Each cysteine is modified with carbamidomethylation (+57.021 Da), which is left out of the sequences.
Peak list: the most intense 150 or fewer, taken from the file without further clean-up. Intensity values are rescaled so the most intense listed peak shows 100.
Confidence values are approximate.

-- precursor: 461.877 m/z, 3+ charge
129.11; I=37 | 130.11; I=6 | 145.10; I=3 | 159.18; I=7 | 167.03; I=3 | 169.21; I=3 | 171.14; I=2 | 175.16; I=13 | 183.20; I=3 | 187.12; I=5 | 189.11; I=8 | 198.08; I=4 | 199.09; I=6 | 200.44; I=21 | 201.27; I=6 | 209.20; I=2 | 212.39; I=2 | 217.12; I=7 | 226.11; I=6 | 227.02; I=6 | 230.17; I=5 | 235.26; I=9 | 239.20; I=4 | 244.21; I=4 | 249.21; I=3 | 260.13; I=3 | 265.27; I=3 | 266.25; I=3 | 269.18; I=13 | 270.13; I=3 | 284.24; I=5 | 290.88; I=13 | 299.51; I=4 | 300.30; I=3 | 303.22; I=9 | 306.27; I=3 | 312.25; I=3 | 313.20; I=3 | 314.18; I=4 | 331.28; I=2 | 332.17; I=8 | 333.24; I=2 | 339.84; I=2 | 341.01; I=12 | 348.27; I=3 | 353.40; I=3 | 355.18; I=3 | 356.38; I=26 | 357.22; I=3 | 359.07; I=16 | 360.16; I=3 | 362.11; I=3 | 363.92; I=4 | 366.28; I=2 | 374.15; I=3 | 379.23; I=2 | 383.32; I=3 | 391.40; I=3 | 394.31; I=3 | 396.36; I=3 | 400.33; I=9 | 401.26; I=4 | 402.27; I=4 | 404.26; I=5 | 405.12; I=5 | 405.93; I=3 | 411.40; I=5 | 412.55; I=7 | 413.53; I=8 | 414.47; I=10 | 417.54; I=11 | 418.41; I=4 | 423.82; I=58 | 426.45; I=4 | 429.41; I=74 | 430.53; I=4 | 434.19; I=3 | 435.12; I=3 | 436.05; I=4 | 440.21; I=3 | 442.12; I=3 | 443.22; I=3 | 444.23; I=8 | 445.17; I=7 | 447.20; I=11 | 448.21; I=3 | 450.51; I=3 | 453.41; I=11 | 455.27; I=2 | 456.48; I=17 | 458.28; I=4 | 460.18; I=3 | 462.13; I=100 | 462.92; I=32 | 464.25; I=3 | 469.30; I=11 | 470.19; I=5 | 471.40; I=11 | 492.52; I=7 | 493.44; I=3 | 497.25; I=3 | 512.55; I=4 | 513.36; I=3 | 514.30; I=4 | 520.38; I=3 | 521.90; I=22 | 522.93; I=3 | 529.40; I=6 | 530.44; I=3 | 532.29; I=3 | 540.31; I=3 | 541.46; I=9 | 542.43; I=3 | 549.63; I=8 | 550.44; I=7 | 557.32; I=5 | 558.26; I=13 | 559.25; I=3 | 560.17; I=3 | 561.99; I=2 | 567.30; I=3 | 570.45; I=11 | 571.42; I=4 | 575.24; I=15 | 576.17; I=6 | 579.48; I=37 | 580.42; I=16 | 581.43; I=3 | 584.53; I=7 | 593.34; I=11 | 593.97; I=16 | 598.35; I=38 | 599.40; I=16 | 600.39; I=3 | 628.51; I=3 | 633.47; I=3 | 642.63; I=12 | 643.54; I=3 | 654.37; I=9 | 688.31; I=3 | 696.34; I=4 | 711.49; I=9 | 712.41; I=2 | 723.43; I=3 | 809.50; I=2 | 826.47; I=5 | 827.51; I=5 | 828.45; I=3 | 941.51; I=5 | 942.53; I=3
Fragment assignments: 175.16 y1 +R, 303.22 y2 +K, 400.33 y3 +P, 567.30 y4 +S(+79.97), 696.34 y5 +E, 244.21 b2 +KD, 575.24 b5 +TDD, 688.31 b6 +I, 541.46 b9^2+ +ES(+79.97)P, 469.30 y4-98, 598.35 y5-98, 711.49 y6-98, 356.38 y6-98^2+, 471.40 y8-98^2+, 521.90 y9-98^2+, 579.48 y10-98^2+, 429.41 precursor-98^3+, 576.17 b5 13C, 599.40 y5-98 13C, 712.41 y6-98 13C
Sequence: KDTDDIES(+79.97)PKR
Confidence: 0.99
Alternative assignments: none found
Elemental formula: C53H91N16O25P | Matched intensity: 27% | Precursor neutral mass: 1382.609 Da

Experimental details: Sample species: Homo sapiens. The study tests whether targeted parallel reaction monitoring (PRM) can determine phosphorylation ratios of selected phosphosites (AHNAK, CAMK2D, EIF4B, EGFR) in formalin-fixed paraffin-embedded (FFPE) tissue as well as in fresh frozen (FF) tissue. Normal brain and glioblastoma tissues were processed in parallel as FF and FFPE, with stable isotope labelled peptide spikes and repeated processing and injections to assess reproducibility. Experimental condition: material: fresh frozen brain tissue; clinical group: normal brain. The instrument used was Orbitrap Fusion Lumos. Low-resolution MS/MS; allow 0.5 m/z on fragment masses.